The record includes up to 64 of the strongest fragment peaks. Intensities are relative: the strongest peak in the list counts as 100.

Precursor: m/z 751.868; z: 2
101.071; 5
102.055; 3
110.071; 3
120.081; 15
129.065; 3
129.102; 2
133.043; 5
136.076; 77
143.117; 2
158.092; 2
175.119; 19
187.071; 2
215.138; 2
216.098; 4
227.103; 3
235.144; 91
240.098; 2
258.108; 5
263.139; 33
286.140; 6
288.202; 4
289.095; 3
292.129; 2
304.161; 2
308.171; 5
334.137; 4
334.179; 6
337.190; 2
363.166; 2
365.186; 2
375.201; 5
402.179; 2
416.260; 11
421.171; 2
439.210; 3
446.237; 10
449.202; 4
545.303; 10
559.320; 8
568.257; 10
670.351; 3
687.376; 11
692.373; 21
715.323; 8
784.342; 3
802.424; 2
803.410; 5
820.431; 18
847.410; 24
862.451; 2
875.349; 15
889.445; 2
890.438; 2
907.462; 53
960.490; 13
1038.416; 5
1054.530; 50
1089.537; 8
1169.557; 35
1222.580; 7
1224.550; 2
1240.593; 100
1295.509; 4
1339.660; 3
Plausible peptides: {"YVADFSQFEQIR": "almost certain"}
PTMs: none; Calculated mass: 1501.7201 Da; Explained intensity: 78%; Bond coverage: 11 of 11; Stretches of unproven order: none
Fragment annotation: y1 175.119 | y2 288.202 | y3 416.260 | y4 545.303 | y5 692.373 | y6 820.431 | y7 907.462 | y8 1054.530 | y9 1169.557 | y10 1240.593 | y11 1339.660 | b2 263.139 | b3 334.179 | b4 449.202 | y1-NH3 158.092 | y6-H2O 802.424 | y6-NH3 803.410 | y7-H2O 889.445 | y7-NH3 890.438 | y10-H2O 1222.580 | a2 235.144 | internal AD 187.071 | internal SQ 216.098 | internal EQ-H2O 240.098 | internal EQ 258.108 | internal VAD 286.140 | internal ADF 334.137 | internal FSQ 363.166 | internal ADFS 421.171 | immonium Q 101.071 | immonium E 102.055 | immonium F 120.081 | immonium Y 136.076

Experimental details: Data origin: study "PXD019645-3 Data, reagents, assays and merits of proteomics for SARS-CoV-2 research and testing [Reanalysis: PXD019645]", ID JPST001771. Recorded for this sample: material: cells. The protease used was trypsin. Acquisition instrument: Orbitrap Fusion Lumos.